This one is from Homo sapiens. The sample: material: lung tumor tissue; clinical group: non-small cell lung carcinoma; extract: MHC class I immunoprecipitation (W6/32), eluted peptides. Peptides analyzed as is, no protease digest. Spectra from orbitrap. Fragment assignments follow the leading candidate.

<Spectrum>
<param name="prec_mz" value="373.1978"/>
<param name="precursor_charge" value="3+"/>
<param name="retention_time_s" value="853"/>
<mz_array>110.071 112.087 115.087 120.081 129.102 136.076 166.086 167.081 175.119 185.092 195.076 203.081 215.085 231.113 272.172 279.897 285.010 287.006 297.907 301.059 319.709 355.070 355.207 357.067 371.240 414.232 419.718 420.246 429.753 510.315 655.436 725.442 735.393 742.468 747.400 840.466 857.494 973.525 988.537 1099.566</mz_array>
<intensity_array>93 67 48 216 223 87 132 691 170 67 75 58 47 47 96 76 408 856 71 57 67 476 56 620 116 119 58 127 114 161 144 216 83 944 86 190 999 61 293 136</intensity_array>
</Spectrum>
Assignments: immonium R-NH3 112.087, y1+ 175.119, y2+ 272.172, y5-NH3++ 319.709, y3+ 371.240, y7-H2O++ 420.246, y4-NH3+ 510.315, y5+ 655.436, y6-NH3+ 725.442, y6+ 742.468, y7-NH3+ 840.466, y7+ 857.494, y8+ 988.537
Top candidate: EMDSKRVPR
Certainty: confident, 99%
PTMs: none; Molecular formula: C45H80N16O15S; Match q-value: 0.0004; Protein match: Rab5 GDP/GTP exchange factor (RABGEF1, Q9UJ41)